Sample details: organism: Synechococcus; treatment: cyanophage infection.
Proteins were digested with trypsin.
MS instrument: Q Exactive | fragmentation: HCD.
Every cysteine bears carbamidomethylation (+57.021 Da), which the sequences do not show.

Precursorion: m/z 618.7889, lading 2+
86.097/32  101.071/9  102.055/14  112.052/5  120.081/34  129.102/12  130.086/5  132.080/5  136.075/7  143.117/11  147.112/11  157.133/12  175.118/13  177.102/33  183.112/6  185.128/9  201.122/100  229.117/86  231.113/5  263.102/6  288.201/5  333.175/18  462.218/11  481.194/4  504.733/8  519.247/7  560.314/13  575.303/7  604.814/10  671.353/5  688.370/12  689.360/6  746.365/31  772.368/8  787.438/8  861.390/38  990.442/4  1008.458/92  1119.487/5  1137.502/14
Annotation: y1 +K (147.112) | y3 +GE (333.175) | y4 +E (462.218) | y5 +L (575.303) | y7 +GN (746.365) | y8 +D (861.390) | y9 +F (1008.458) | y9++ (504.733) | y10 +E (1137.502) | b2 +VE (229.117) | y1-H2O (129.102) | y1-NH3 (130.086) | y9-H2O (990.442) | y10-H2O (1119.487) | a2 (201.122) | FD internal (263.102) | imm. L/I (86.097) | imm. E (102.055) | imm. F (120.081)
Candidates, best first: {"VEFDGNLEGEK": "99%"}
PTMs: none
Precursor mass error: -3.0 ppm
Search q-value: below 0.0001
Order not fixed by the main ion series: G5-N6, G9-E10